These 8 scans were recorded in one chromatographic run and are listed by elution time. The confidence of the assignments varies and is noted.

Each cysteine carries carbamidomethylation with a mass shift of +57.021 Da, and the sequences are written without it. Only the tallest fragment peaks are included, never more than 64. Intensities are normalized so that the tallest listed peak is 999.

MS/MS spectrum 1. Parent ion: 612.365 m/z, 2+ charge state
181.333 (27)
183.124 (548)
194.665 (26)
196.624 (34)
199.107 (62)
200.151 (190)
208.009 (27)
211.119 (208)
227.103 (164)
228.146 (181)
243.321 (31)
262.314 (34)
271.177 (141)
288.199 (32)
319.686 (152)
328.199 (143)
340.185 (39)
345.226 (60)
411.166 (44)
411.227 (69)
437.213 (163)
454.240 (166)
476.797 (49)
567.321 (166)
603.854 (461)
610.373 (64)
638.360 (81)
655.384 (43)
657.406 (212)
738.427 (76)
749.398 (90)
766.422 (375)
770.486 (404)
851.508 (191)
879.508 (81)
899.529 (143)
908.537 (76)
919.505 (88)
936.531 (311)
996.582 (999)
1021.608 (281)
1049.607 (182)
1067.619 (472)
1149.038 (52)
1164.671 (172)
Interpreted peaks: 288.199 y(2) | 345.226 y(3) | 657.406 y(6) | 770.486 y(7) | 899.529 y(8) | 996.582 y(9) | 1067.619 y(10) | 228.146 b(2) | 454.240 b(4) | 567.321 b(5) | 638.360 b(6) | 319.686 b(6)(2+) | 766.422 b(7) | 879.508 b(8) | 936.531 b(9) | 1049.607 b(10) | 271.177 y(2)-17 | 328.199 y(3)-17 | 211.119 b(2)-17 | 437.213 b(4)-17 | 749.398 b(7)-17 | 919.505 b(9)-17 | 200.151 a(2) | 738.427 a(7) | 851.508 a(8) | 1021.608 a(10) | 603.854 precursor-17(2+) | 199.107 internal PE-28 | 227.103 internal PE | 340.185 internal PEI | 411.227 internal APEI
Potential peptides:
* RAPEIAQLGLR 99%
Explained intensity: 84%
Bond coverage: 10 of 10
Measured neutral mass: 1222.715 Da

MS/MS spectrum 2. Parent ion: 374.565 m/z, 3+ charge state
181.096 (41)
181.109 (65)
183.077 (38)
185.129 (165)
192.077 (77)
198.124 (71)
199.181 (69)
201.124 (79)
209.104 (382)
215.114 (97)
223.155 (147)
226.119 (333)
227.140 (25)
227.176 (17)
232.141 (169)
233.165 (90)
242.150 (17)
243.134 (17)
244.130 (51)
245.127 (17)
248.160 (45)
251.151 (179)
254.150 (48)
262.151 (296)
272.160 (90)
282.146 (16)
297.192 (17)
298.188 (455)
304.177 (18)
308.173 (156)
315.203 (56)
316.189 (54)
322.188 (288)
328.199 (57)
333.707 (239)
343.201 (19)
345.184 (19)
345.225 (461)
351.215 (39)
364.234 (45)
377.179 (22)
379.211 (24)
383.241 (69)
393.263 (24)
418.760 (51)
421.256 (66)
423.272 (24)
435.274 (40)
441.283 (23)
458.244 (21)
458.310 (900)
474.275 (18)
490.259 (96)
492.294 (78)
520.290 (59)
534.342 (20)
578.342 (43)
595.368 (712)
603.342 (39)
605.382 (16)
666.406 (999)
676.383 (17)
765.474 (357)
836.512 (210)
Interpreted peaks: 232.141 y(2) | 345.225 y(3) | 458.310 y(4) | 595.368 y(5) | 298.188 y(5)(2+) | 666.406 y(6) | 333.707 y(6)(2+) | 765.474 y(7) | 383.241 y(7)(2+) | 836.512 y(8) | 418.760 y(8)(2+) | 185.129 b(2) | 215.114 y(2)-17 | 328.199 y(3)-17 | 441.283 y(4)-17 | 578.342 y(5)-17 | 181.109 internal AH-28 | 199.181 internal LI-28 | 209.104 internal AH | 223.155 internal HL-28 | 226.119 internal ATA-18 | 227.176 internal LI | 242.150 internal AVA | 244.130 internal ATA | 251.151 internal HL | 254.150 internal TAV-18 | 272.160 internal TAV | 308.173 internal VAH | 322.188 internal AHL | 343.201 internal ATAV | 364.234 internal HLI | 379.211 internal AVAH | 421.256 internal VAHL | 435.274 internal AHLI
Potential peptides:
* LATAVAHLIGR 99%
Explained intensity: 83%
Bond coverage: 8 of 10
Measured neutral mass: 1120.673 Da

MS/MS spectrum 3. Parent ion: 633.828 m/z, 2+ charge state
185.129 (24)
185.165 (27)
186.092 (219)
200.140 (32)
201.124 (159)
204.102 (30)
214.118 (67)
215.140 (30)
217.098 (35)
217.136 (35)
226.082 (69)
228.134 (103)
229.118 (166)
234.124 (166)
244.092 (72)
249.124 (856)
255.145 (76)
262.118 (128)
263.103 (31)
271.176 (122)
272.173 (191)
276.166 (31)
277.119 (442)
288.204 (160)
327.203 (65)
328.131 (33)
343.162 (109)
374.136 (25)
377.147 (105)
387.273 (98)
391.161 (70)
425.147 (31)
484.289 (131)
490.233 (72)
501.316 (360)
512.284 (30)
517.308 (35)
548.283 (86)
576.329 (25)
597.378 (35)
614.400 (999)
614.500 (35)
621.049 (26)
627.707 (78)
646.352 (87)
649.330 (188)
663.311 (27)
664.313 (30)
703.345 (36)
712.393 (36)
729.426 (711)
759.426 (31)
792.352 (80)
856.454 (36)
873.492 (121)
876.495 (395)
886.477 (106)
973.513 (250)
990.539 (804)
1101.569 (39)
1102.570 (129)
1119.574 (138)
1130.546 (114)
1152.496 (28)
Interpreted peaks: 288.204 y(2) | 387.273 y(3) | 501.316 y(4) | 614.400 y(5) | 729.426 y(6) | 876.495 y(7) | 990.539 y(8) | 1119.574 y(9) | 277.119 b(2) | 391.161 b(3) | 271.176 y(2)-17 | 484.289 y(4)-17 | 597.378 y(5)-17 | 712.393 y(6)-17 | 973.513 y(8)-17 | 1101.569 y(9)-18 | 374.136 b(3)-17 | 249.124 a(2) | 200.140 internal IN-28 | 201.124 internal DI-28 | 214.118 internal NV | 226.082 internal EN-18 | 228.134 internal IN | 229.118 internal DI | 234.124 internal NF-28 | 244.092 internal EN | 262.118 internal NF | 263.103 internal FD | 327.203 internal INV | 343.162 internal DIN | 377.147 internal NFD | 490.233 internal NFDI
Potential peptides:
* FENFDINVLR 99%
Explained intensity: 77%
Bond coverage: 8 of 9
Measured neutral mass: 1265.641 Da

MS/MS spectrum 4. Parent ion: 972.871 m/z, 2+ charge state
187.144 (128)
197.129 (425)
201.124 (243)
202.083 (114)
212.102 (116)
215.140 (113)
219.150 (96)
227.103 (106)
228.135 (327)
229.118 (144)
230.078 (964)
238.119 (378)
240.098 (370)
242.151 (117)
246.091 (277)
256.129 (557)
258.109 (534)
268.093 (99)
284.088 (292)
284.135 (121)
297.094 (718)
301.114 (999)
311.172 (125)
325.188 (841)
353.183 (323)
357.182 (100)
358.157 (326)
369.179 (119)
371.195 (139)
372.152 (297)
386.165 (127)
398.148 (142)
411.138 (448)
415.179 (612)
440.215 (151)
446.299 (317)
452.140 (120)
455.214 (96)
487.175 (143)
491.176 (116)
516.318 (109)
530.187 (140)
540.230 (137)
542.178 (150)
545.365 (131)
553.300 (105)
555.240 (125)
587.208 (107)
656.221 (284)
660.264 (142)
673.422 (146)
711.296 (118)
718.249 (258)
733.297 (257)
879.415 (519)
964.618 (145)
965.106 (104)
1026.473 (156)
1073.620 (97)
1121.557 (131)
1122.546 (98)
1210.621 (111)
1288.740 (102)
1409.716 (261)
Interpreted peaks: 297.094 y(2) | 411.138 y(4) | 542.178 y(5) | 656.221 y(7) | 230.078 b(2) | 301.114 b(3) | 372.152 b(4) | 487.175 b(5) | 284.088 b(3)-17 | 711.296 b(8)-17 | 202.083 a(2) | 242.151 internal LGA | 246.091 internal GGM | 258.109 internal DAA | 371.195 internal AADL
Potential peptides:
* NDAADLGAAGGMGGMGGMGGM[+15.9949]M 70%
* NDAADLGAAGGMGGMGGMGGMM[+15.9949] 15%
Same sequence; the site is what is uncertain.
Measured neutral mass: 1943.727 Da

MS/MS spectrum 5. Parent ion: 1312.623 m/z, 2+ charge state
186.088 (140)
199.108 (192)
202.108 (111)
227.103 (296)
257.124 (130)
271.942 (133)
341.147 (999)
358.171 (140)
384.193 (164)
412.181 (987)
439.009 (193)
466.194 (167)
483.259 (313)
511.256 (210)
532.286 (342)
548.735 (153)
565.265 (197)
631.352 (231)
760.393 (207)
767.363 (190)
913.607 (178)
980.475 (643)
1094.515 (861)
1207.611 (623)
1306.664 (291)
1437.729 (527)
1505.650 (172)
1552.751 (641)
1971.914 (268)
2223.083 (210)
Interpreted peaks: 532.286 y(6) | 631.352 y(7) | 760.393 y(8) | 980.475 y(10) | 1094.515 y(11) | 1207.611 y(12) | 1306.664 y(13) | 1437.729 y(14) | 1552.751 y(15) | 1971.914 y(19) | 466.194 b(5)-17 | 186.088 internal NA | 199.108 internal PE-28 | 227.103 internal PE | 257.124 internal ANA | 341.147 internal PEN | 412.181 internal APEN
Potential peptides:
* AAPENAVANAYDMVINGYEVGGGSVR 90%
Explained intensity: 76%
Bond coverage: 10 of 25
Measured neutral mass: 2623.231 Da

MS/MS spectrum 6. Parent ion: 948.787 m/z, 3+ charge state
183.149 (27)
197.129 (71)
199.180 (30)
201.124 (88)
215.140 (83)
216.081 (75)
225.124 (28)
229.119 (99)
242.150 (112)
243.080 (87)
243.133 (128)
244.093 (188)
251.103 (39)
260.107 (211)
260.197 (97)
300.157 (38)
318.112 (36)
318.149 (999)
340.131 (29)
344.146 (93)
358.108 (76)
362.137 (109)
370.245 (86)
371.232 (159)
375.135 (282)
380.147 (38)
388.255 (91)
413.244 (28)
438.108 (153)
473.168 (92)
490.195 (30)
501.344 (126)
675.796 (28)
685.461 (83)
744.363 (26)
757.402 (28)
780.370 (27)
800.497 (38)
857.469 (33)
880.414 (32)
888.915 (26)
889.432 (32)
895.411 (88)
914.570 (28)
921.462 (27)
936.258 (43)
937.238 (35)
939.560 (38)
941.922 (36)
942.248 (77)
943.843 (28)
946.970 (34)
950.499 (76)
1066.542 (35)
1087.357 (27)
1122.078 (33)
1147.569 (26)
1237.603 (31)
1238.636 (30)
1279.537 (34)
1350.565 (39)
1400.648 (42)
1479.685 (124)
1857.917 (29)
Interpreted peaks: 260.197 y(2) | 388.255 y(3) | 501.344 y(4) | 685.461 y(6) | 800.497 y(7) | 946.970 y(16)(2+) | 260.107 b(2) | 375.135 b(3) | 370.245 y(3)-18 | 371.232 y(3)-17 | 243.080 b(2)-17 | 358.108 b(3)-17 | 300.157 internal LDA | 362.137 internal DYT-18 | 380.147 internal DYT | 413.244 internal LLDA
Potential peptides:
* MQDYTLEADEGRDM[+15.9949]M[+15.9949]LLDALIQLK 90%
Explained intensity: 31%
Bond coverage: 8 of 23
Measured neutral mass: 2843.339 Da

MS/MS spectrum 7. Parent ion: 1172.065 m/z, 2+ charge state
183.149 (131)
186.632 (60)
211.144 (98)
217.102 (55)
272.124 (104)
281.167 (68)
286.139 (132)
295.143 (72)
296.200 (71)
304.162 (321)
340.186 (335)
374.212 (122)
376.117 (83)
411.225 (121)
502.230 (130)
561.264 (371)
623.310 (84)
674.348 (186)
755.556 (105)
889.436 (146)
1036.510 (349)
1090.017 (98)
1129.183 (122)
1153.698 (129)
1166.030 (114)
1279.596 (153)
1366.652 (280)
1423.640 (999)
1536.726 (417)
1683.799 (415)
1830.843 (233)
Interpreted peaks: 304.162 y(2) | 561.264 y(5) | 674.348 y(6) | 889.436 y(8) | 1036.510 y(9) | 1279.596 y(12) | 1423.640 y(14) | 1536.726 y(15) | 1683.799 y(16) | 1830.843 y(17) | 272.124 internal GVD | 286.139 internal DGL | 295.143 internal FF
Potential peptides:
* AGVDGLFFLGSGGEFSQLGAEER 90%
Explained intensity: 64%
Bond coverage: 10 of 22
Measured neutral mass: 2342.115 Da

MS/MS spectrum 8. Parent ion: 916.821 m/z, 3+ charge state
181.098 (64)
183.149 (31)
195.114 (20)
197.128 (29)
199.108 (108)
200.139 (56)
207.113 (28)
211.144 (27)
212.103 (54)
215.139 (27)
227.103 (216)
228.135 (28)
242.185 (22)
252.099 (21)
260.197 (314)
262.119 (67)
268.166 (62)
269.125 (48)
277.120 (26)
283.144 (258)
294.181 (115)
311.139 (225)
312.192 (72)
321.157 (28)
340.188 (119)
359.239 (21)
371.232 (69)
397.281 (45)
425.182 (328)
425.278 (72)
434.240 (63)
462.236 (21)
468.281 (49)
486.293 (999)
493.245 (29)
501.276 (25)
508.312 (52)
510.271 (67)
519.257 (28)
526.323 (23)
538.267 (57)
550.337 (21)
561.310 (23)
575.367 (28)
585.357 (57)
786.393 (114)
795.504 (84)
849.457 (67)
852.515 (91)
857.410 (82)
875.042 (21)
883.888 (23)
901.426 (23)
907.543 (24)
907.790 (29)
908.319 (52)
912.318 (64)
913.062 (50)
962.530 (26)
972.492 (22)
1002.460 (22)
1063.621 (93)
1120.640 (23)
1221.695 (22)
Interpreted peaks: 260.197 y(2) | 486.293 y(4) | 585.357 y(5) | 795.504 y(7) | 852.515 y(8) | 1063.621 y(10) | 1120.640 y(11) | 1221.695 y(12) | 311.139 b(2) | 425.182 b(3) | 538.267 b(4) | 849.457 b(7) | 962.530 b(8) | 242.185 y(2)-18 | 371.232 y(3)-18 | 468.281 y(4)-18 | 283.144 a(2) | 510.271 a(4) | 181.098 internal PT-18 | 183.149 internal LP-28 | 197.128 internal VP | 199.108 internal PT | 200.139 internal NL-28 | 211.144 internal LP | 212.103 internal PN | 215.139 internal TI | 227.103 internal PE | 228.135 internal NL | 262.119 internal FN | 268.166 internal GPL | 269.125 internal GPN | 277.120 internal FE | 294.181 internal LPT-18 | 312.192 internal LPT | 340.188 internal PEL | 425.278 internal LPTI | 526.323 internal PTILT
Potential peptides:
* YFNLPTILTTSFETGPNGPLVPELK 99%
Explained intensity: 81%
Bond coverage: 13 of 24
Measured neutral mass: 2747.441 Da

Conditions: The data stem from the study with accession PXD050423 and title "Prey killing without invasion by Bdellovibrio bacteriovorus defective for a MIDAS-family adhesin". Sample details: organism: Escherichia coli prey with Bdellovibrio bacteriovorus predator; strain: B. bacteriovorus HD100 Δbd0875 on E. coli S17-1; material: empty bdelloplasts enriched by Percoll gradient; genotype: predator deletion of bd0875 (MIDAS adhesin). Digestion was done with trypsin. Recorded with HCD fragmentation (instrument: Q Exactive).